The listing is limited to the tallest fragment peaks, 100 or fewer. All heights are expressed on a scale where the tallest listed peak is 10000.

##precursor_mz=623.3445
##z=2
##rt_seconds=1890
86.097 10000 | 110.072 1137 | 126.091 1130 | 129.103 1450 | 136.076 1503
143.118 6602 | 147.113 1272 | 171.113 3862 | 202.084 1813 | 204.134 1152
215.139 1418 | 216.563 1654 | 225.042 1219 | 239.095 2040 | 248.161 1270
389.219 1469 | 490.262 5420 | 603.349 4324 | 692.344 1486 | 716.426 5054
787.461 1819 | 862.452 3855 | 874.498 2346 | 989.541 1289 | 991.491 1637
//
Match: GLSNSALITNAGK
Est. probability: 0.99
Elemental formula: C52H92N16O19; Intensity explained: 72%; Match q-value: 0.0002; Stretches of unproven order: G1-L2, S3-N4, N10-A11
Peak annotations: Imm-L/I (86.097), y1-H2O (129.103), a2 (143.118), y1 (147.113), b2 (171.113), SN internal (202.084), y2 (204.134), IT internal (215.139), y4 (389.219), y5 (490.262), y6 (603.349), y7 (716.426), y8 (787.461), y9 (874.498)

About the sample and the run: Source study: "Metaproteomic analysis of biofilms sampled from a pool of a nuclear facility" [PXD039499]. Recorded for this sample: organism: biofilm bacterial community (Sphingomonas, Caulobacter, Acidovorax); material: biofilm scraped from pool wall; setting: storage pool for radioactive materials in a nuclear facility. Digested with trypsin. Data acquired on Q Exactive HF.